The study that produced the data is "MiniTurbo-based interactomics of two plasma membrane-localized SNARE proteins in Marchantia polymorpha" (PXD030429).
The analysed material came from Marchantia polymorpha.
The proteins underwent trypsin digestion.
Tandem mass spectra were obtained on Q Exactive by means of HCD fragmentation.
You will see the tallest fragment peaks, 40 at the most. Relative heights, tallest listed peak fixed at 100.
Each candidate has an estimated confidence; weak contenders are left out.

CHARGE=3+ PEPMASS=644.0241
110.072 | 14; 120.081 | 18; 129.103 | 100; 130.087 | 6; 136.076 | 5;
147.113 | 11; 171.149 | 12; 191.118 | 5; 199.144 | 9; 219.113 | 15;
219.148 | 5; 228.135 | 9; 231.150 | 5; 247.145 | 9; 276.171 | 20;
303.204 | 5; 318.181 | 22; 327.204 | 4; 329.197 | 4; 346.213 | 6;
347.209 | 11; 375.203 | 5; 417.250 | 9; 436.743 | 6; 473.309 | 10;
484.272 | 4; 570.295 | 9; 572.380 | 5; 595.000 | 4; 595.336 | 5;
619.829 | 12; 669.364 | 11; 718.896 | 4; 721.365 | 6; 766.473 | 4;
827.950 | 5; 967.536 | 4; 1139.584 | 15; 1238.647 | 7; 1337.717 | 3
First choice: FKAFVVVGDSNGHVGLGVK
Match probability: 0.99
Alternatives: -
Mods: none
Explained intensity: 93%
Cleavages seen: 12 of 18
Precursor neutral mass: 1929.050 Da
Residues the ladder does not order: G8-D9, S10-H13, G15-L16, G17-V18
Fragment ions:
mz,ion
110.072,imm H
120.081,imm F
129.103,y1-H2O
130.087,y1-NH3
147.113,y1
171.149,internal VV-CO
191.118,internal AF-CO
199.144,internal VV
219.113,internal AF
219.148,internal FV-CO
228.135,internal GLG
247.145,internal FV
276.171,b2
303.204,y3
318.181,internal AFV
327.204,internal VGLG
329.197,b3-H2O
346.213,internal FVV
347.209,b3
417.250,internal AFVV
473.309,y5
484.272,y10++
570.295,y12++
572.380,y6
595.000,y18+++
595.336,y18+++ isotope
619.829,y13++
669.364,y14++
718.896,y15++
827.950,y17++
967.536,y10
1139.584,y12
1238.647,y13
1337.717,y14